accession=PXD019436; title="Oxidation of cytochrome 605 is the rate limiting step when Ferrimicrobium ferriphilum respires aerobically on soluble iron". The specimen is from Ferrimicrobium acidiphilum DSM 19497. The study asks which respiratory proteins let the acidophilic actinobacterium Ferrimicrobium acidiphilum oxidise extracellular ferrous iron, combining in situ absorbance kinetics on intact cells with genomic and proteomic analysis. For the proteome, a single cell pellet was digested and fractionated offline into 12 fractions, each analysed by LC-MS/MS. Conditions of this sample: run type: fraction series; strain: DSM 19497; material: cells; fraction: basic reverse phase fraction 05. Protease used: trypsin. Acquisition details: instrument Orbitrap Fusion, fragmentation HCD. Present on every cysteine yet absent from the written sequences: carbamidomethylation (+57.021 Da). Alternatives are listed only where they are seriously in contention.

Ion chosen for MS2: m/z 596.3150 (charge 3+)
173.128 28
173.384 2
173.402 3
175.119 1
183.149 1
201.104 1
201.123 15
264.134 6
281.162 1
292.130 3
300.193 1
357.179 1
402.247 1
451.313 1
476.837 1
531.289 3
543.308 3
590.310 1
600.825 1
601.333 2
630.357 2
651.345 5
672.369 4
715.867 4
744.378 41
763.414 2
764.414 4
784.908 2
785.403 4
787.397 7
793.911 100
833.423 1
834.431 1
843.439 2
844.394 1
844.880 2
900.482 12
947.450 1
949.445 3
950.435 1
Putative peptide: TVVGETDRGELVELNR
Conf.: near certain, 99%
Modifications: none
Formula: C74H127N23O28
Share of listed intensity explained: 78%
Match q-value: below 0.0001
Protein: LarA-like N-terminal domain-containing protein (FEAC_14380, A0A0D8FUL5)
Neutral mass: 1785.923 Da
Residues whose order the peaks leave open: R8-L11, L14-N15
Peak identities: {"y14++": 793.911, "y13++": 744.378, "a2": 173.128, "b2": 201.123, "y11++": 651.345, "y12++": 715.867, "y14-NH3++": 785.403, "y4": 531.289, "y9++": 543.308, "y5": 630.357, "y15++": 843.439, "y14-H2O++": 784.908, "y10++": 600.825, "b3": 300.193, "y3": 402.247, "precursor-H2O+++": 590.310, "y1": 175.119, "int ELN": 357.179}